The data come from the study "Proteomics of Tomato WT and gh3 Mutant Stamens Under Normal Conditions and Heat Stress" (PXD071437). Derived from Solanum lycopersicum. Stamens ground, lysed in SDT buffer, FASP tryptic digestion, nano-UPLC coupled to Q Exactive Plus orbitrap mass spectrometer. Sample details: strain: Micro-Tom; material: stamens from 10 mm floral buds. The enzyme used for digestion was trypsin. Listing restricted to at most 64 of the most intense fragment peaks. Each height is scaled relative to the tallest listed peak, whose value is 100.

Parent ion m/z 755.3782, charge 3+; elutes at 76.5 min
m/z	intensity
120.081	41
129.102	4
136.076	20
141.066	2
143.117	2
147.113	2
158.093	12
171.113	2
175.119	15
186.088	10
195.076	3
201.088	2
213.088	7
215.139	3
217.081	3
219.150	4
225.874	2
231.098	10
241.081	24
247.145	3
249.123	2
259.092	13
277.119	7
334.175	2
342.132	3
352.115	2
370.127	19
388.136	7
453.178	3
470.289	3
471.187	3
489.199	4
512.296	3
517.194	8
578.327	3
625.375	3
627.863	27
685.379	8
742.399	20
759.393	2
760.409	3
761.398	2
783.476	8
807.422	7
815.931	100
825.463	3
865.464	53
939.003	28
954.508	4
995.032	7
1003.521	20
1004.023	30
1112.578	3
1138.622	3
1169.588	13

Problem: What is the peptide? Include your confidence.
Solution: {"EEEFVFNDVSERPTPSILR": "99%"}

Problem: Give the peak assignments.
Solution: 120.081 immonium F; 158.093 y(1)-NH3; 175.119 y(1); 217.081 int. SE; 219.150 int. FV-CO; 231.098 a(2); 241.081 b(2)-H2O; 247.145 int. FV; 249.123 int. EF-CO; 259.092 b(2); 277.119 int. EF; 370.127 b(3)-H2O; 388.136 b(3); 470.289 y(8) 2+; 517.194 b(4)-H2O; 578.327 y(10) 2+; 627.863 y(11) 2+; 685.379 y(12) 2+; 742.399 y(13) 2+; 783.476 y(7); 807.422 y(14)-NH3 2+; 815.931 y(14) 2+; 865.464 y(15) 2+; 939.003 y(16) 2+; 1003.521 y(17) 2+; 1004.023 y(17) 2+ isotope; 1138.622 y(10)-NH3